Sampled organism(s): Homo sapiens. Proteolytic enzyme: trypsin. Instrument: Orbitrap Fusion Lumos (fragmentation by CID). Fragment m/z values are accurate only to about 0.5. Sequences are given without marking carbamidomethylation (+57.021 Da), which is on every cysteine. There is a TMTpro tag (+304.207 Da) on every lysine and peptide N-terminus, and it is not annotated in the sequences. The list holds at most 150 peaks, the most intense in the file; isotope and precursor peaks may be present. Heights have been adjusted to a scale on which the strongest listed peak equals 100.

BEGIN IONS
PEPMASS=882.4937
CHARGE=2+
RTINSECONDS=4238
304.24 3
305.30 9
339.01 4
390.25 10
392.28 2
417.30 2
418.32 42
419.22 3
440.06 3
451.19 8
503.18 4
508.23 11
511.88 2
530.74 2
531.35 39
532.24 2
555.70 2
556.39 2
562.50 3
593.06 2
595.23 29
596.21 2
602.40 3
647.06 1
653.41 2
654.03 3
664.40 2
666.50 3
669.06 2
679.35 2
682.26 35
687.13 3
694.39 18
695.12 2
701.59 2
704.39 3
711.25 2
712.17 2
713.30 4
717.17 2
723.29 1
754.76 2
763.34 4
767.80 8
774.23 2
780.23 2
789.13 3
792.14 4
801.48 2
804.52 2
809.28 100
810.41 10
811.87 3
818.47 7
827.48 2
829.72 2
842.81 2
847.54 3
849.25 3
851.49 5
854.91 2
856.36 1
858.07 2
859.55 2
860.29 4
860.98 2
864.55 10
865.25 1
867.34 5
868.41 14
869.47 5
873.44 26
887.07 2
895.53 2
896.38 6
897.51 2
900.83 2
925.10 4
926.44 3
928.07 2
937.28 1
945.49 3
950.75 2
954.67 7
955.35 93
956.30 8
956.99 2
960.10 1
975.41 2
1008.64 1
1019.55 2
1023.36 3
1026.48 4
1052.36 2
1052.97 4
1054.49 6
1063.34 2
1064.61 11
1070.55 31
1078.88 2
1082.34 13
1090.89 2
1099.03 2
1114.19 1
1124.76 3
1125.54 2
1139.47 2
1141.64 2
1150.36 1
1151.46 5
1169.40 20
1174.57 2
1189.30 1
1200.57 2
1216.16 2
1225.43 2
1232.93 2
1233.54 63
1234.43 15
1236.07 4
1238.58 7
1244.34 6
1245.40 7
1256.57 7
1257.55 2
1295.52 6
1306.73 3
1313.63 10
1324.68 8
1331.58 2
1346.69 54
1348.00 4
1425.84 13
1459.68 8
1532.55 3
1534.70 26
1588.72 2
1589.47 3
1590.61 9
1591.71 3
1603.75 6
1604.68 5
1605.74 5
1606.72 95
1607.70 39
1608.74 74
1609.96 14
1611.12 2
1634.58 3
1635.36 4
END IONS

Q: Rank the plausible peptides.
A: LIYDSWSSGK - high

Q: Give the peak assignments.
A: a1 = 390.25, b1 = 418.32, b1 M+1 = 419.22, y1 = 451.19, a2 = 503.18, y2 = 508.23, b2 = 531.35, b2 M+1 = 532.24, y3 = 595.23, y3 M+1 = 596.21, y4-H2O = 664.40, a3 = 666.50, y4 = 682.26, b3 = 694.39, b4 = 809.28, b4 M+1 = 810.41, y5 = 868.41, y5 M+1 = 869.47, prec-H2O^2 = 873.44, b5 = 896.38, b5 M+1 = 897.51, y6 = 955.35, y6 M+1 = 956.30, y7-H2O = 1052.36, b6-H2O = 1064.61, y7 = 1070.55, b6 = 1082.34, b7-H2O = 1151.46, b7 = 1169.40, y8 = 1233.54, y8 M+1 = 1234.43, b8-H2O = 1238.58, b8 = 1256.57, b8 M+1 = 1257.55, b9-H2O = 1295.52, b9 = 1313.63, y9 = 1346.69